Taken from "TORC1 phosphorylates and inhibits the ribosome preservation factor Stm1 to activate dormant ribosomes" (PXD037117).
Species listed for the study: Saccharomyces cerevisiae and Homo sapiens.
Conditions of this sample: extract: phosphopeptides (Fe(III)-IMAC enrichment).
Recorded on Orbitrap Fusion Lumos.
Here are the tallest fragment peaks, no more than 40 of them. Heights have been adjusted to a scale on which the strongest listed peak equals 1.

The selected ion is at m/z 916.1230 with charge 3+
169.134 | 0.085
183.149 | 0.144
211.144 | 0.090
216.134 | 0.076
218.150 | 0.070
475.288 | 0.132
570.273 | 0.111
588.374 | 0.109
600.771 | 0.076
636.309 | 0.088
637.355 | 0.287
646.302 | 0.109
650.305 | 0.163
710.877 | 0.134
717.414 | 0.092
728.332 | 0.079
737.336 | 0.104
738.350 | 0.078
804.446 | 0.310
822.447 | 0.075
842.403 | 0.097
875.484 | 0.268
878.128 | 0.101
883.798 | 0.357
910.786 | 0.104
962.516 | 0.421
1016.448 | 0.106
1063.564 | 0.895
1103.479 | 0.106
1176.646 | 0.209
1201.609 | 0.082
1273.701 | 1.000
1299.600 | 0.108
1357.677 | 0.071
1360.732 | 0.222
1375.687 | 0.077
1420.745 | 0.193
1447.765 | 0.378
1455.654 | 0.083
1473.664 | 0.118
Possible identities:
  KSS(ph)LNKYDSPVSSPITSASELGSIAK: 55%
  KS(ph)SLNKYDSPVSSPITSASELGSIAK: 25%
  KSSLNKY(ph)DSPVSSPITSASELGSIAK: 10%
  KSSLNKYDS(ph)PVSSPITSASELGSIAK: 10%
Ion assignments under the best match: [(183.149, "int PI-CO"), (211.144, "int PI"), (216.134, "b2"), (218.150, "y2"), (475.288, "y5"), (588.374, "y6"), (600.771, "b10++"), (637.355, "y13++"), (650.305, "b11++"), (717.414, "y7"), (728.332, "b13-H2O++"), (737.336, "b13++"), (738.350, "b6"), (804.446, "y8"), (822.447, "y17++"), (842.403, "b15++"), (875.484, "y9"), (962.516, "y10"), (1016.448, "b8"), (1063.564, "y11"), (1103.479, "b9"), (1176.646, "y12"), (1273.701, "y13"), (1299.600, "b11"), (1360.732, "y14"), (1375.687, "b13-H3PO4"), (1447.765, "y15"), (1455.654, "b13-H2O"), (1473.664, "b13")]